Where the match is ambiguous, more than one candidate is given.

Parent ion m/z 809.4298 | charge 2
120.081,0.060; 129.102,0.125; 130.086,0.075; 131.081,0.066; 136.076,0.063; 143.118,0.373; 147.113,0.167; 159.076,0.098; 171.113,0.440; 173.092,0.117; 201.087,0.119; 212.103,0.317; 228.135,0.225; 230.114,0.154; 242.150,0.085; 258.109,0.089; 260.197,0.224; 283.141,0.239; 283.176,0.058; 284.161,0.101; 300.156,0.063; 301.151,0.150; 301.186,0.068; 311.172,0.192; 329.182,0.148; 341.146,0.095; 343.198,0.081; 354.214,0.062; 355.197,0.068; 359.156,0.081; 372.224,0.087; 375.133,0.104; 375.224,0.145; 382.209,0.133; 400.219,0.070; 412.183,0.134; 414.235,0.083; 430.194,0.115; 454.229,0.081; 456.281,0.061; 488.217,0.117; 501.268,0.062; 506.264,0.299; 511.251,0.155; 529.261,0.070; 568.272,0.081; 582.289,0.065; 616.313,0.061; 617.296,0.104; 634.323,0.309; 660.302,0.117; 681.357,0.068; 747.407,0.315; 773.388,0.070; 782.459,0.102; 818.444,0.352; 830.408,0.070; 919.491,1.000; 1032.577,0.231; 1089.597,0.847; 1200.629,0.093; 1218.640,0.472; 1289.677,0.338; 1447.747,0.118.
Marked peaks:
* 129.102 = y1-H2O+
* 130.086 = y1-NH3+
* 131.081 = int(GT-CO)
* 143.118 = a2+
* 147.113 = y1+
* 159.076 = int(GT)
* 171.113 = b2+
* 173.092 = int(TA)
* 201.087 = int(AE)
* 212.103 = int(AGT-H2O)
* 228.135 = b3+
* 230.114 = int(AGT)
* 242.150 = int(LQ)
* 258.109 = int(AEG)
* 260.197 = y2+
* 300.156 = int(EGI)
* 301.151 = int(AGTA)
* 301.186 = a4+
* 311.172 = b4-H2O+
* 329.182 = b4+
* 343.198 = int(GITA)
* 359.156 = int(GTAE)
* 372.224 = a5+
* 375.133 = int(QMD)
* 375.224 = y3+
* 382.209 = b5-H2O+
* 400.219 = b5+
* 414.235 = int(TALQ)
* 488.217 = int(LQMD)
* 501.268 = a6+
* 506.264 = y4+
* 511.251 = b6-H2O+
* 529.261 = b6+
* 568.272 = b7-H2O+
* 616.313 = y5-H2O+
* 617.296 = y5-NH3+
* 634.323 = y5+
* 681.357 = b8-H2O+
* 747.407 = y6+
* 818.444 = y7+
* 919.491 = y8+
* 1032.577 = y9+
* 1089.597 = y10+
* 1200.629 = y11-H2O+
* 1218.640 = y11+
* 1289.677 = y12+
* 1447.747 = y14+
Best match: VAGTAEGITALQMDIK [0.99]
Modified residues: none; Share of listed intensity explained: 85%; Bond coverage: 14 of 15; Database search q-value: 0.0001; From protein: Polyribonucleotide nucleotidyltransferase (pnp, A0A857DHG3); Protein positions: 500-515; Neutral mass: 1616.845 Da; Order not shown by the fragments: V1-A2

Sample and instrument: The sample was obtained from Dehalobacter restrictus. Proteolytic enzyme: trypsin. Tandem mass spectra were obtained on Orbitrap Exploris 480 by means of HCD fragmentation.